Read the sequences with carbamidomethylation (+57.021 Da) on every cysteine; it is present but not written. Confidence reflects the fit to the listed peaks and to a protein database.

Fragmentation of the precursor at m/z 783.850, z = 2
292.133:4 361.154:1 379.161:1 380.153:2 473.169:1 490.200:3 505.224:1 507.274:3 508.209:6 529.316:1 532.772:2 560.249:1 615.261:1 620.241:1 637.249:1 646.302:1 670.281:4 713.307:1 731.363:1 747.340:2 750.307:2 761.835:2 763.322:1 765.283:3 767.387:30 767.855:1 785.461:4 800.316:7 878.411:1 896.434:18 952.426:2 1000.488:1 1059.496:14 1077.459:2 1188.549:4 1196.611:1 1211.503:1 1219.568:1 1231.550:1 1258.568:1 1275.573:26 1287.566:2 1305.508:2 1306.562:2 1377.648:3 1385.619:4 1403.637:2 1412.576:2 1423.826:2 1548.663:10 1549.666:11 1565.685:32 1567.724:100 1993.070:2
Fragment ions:
m/z 507.274: y4
m/z 767.387: y6
m/z 896.434: y7
m/z 1059.496: y8
m/z 1188.549: y9
m/z 1275.573: y10
m/z 1403.637: y11
m/z 292.133: b2
m/z 379.161: b3
m/z 508.209: b4
m/z 800.316: b6
m/z 878.411: y7-H2O
m/z 1258.568: y10-NH3
m/z 1385.619: y11-H2O
m/z 361.154: b3-H2O
m/z 490.200: b4-H2O
Possible identities:
1. YQSEYEPYGFQR 99%
Modified residues: none
Formula: C72H95N17O23
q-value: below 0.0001
Stretches of unproven order: P7-Y8, G9-R12

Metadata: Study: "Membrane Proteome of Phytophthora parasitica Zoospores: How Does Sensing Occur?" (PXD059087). The sample was taken from Phytophthora nicotianae. Recorded for this sample: material: zoospore flagella membrane fraction; time: zoospore stage; medium: V8 liquid medium, then 2% water agar for 7 days, zoospores released in water; extract: membrane-enriched (Mem-PER), SDS-PAGE gel band in-gel tryptic digest. The enzyme used for digestion was trypsin. Data acquired on timsTOF Pro.